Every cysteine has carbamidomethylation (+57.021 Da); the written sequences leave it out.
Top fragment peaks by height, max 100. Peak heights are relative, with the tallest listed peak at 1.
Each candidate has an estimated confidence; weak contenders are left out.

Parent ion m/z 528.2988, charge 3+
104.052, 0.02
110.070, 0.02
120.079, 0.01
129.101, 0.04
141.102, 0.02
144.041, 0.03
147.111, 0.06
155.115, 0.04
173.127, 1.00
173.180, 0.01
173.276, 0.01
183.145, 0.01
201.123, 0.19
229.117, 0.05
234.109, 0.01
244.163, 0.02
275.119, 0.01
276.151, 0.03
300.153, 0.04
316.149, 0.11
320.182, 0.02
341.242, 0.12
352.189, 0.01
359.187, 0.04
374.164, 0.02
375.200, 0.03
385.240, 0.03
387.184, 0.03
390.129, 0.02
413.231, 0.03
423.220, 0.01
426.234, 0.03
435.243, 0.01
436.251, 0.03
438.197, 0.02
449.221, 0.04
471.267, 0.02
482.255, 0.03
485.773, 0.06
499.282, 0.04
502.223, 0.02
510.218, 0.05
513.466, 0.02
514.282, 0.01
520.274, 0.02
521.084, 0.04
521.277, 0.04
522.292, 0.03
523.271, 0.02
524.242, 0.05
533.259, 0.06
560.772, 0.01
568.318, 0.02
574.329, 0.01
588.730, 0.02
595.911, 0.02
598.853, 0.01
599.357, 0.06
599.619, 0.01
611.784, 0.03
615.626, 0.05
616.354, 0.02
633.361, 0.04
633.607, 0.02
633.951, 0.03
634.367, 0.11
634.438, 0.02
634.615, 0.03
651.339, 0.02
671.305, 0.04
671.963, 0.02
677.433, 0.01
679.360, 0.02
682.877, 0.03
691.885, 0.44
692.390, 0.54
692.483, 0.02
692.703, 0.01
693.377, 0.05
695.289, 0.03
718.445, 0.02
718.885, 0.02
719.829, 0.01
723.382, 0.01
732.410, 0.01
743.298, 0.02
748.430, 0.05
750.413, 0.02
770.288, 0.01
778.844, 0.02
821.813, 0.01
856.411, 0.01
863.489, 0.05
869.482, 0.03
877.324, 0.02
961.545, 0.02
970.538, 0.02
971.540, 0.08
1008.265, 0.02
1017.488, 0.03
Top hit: SLDALITHVLPFEK (prob. 0.99)
Calculated monoisotopic mass: 1581.8766 Da
Error: -1.3 ppm
Intensity explained: 61%
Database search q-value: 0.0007
Residues the ladder does not order: none
Ions assigned:
173.127: a2
692.390: y12^2+ M+1
691.885: y12^2+
201.123: b2
316.149: b3
634.367: y11^2+
485.773: y8^2+
147.111: y1
748.430: y13^2+
229.117: internal-LD
129.101: y1-H2O
300.153: internal-LDA
633.361: y5
682.877: y12-H2O^2+
426.234: b8^2+
387.184: b4
522.292: prec-H2O^3+
276.151: y2
869.482: y7
482.255: b5-H2O
520.274: y4
970.538: y8
110.070: imm H
718.885: b13^2+
120.079: imm F
435.243: y7^2+
423.220: y3
598.853: y10^2+

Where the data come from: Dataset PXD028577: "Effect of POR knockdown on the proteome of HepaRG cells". Species sampled: Homo sapiens. Enzyme used for proteolysis: trypsin. These spectra were measured on 6550 iFunnel Q-TOF LC/MS.